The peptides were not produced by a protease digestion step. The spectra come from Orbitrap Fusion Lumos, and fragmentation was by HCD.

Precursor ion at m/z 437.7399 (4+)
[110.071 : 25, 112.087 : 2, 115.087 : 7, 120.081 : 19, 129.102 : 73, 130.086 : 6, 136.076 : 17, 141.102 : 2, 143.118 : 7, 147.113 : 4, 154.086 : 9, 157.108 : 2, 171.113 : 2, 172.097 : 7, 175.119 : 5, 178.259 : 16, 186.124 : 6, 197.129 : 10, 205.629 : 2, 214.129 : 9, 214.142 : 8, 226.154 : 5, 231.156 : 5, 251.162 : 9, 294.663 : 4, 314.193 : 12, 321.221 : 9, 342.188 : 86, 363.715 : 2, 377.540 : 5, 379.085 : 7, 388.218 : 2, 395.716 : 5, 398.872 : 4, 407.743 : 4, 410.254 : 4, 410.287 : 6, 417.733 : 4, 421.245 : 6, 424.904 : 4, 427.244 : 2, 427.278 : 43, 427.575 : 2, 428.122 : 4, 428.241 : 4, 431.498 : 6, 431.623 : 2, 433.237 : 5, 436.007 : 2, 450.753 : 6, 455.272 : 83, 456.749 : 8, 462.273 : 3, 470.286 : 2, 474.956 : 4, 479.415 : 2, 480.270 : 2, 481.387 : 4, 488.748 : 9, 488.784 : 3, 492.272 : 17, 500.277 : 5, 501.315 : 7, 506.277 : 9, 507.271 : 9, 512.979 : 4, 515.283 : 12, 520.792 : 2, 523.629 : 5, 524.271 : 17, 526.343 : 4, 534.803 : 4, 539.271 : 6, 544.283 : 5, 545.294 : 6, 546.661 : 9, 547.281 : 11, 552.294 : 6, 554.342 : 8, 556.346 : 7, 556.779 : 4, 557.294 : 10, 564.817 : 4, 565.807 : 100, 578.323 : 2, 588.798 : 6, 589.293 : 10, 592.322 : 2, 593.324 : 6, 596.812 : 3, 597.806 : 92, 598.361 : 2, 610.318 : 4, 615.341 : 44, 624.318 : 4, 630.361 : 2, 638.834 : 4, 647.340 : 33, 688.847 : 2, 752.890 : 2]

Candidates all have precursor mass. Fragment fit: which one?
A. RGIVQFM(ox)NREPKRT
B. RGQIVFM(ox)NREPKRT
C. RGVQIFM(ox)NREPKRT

B, namely RGQIVFM(ox)NREPKRT. Matched b and y ions per candidate: 10 for A, 13 for B and 10 for C.

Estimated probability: 99%
Labelled peaks: {"565.807": "y9-CH4SO(2+)", "597.806": "y9(2+)", "342.188": "b3", "455.272": "b4", "615.341": "y10-CH4SO(2+)", "427.278": "a4", "647.340": "y10(2+)", "120.081": "imm. F", "524.271": "y8(2+)", "492.272": "y8-CH4SO(2+)", "314.193": "a3", "589.293": "y9-NH3(2+)", "214.129": "b2", "251.162": "y4(2+)", "554.342": "b5", "501.315": "y4", "588.798": "y9-H2O(2+)", "450.753": "y7(2+)", "433.237": "prec-H2O(4+)", "398.872": "y9(3+)", "526.343": "a5", "624.318": "b10(2+)", "112.087": "imm. R-NH3", "630.361": "y5"}